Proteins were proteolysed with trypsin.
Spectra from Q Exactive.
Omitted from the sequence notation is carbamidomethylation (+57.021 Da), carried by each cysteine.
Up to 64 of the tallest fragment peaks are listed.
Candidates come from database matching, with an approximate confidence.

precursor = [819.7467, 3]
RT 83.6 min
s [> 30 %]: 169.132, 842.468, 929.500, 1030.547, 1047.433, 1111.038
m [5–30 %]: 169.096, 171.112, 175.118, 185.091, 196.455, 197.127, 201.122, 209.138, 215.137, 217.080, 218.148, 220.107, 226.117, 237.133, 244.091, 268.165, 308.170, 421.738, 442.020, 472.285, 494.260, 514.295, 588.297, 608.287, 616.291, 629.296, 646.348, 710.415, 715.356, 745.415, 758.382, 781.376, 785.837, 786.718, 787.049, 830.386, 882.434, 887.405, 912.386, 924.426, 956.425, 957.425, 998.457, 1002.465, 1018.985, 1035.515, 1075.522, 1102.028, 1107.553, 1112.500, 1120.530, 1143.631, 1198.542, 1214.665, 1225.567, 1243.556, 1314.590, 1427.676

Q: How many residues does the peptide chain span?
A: Residue count: 24.

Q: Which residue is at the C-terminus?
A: Arginine, written R.

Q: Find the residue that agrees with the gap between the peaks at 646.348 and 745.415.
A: A residue mass of 99.068, that of valine (V), matches the observed gap of 99.067.

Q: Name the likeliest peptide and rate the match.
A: KAEESAVDGCPVAITSPVSSPISR
Probability: 99%

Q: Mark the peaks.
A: 169.132 internal PV-CO, 171.112 internal AV, 175.118 y1, 185.091 internal SP, 197.127 internal PV, 201.122 internal IS, 215.137 internal IT, 217.080 internal ES, 268.165 internal PVA, 421.738 y8(2+), 472.285 y4, 588.297 a6, 616.291 b6, 646.348 y6, 715.356 b7, 745.415 y7, 830.386 b8, 842.468 y8, 887.405 b9, 929.500 y9, 1030.547 y10, 1047.433 b10, 1120.530 y22-H2O(2+), 1143.631 y11, 1214.665 y12, 1243.556 b12, 1314.590 b13, 1427.676 b14

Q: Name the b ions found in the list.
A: b6, b7, b8, b9, b10, b12, b13 and b14.

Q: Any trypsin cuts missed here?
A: 1 in total, after K1.